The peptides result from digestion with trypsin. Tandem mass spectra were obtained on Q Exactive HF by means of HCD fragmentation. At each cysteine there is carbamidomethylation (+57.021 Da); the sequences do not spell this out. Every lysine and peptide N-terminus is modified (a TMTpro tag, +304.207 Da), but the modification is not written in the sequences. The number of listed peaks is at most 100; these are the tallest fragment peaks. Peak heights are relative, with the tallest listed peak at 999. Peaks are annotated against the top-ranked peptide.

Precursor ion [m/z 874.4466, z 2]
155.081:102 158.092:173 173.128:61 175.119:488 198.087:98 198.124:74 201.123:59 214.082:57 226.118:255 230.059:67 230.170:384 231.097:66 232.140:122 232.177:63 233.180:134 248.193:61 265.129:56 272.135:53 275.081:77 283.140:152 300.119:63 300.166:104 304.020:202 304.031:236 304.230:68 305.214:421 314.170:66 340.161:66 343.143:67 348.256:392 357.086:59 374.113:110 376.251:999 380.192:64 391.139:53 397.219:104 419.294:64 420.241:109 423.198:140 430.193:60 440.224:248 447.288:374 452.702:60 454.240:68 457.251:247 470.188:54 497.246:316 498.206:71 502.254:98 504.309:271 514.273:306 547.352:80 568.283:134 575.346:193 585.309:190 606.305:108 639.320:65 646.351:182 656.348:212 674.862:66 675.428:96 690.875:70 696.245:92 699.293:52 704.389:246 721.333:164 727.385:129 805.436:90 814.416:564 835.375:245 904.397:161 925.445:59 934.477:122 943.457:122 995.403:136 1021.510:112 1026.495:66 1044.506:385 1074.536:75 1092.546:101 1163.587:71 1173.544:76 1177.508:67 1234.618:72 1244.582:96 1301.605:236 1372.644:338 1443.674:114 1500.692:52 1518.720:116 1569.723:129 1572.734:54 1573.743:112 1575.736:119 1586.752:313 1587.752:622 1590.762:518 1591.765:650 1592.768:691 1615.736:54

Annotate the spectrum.
376.251,b1
814.416,y9
175.119,y1
305.214,cleaved tag
348.256,a1
1044.506,y11
447.288,b2
1372.644,y15
497.246,y5-NH3
514.273,y5
504.309,b3
226.118,internal PQ
440.224,y4-NH3
457.251,y4
704.389,b5
1301.605,y14
656.348,y7
575.346,b4
585.309,y6
158.092,y1-NH3
283.140,internal GPQ
568.283,y6-NH3
727.385,y8
943.457,y10
934.477,b7
232.140,y2
1021.510,b8
155.081,internal GP
1092.546,b9
1244.582,y13
805.436,b6
547.352,a4
1173.544,y12
1074.536,b9-H2O
198.124,internal PQ-CO
1234.618,b11
1163.587,b10
1026.495,y11-H2O
340.161,internal GPQG
231.097,internal ET
639.320,y7-NH3
419.294,a2
925.445,y10-H2O

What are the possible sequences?
AAGAETESAAAGPQGR (confidence 99%)

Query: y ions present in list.
y1, y2, y4, y5, y6, y7, y8, y9, y10, y11, y12, y13, y14 and y15.

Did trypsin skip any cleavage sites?
The peptide contains none.

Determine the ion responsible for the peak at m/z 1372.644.
The ion y15 gives the peak at m/z 1372.644; it corresponds to the last 15 residues (AGAETESAAAGPQGR), charge 1+.

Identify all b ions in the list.
b1, b2, b3, b4, b5, b6, b7, b8, b9, b10 and b11.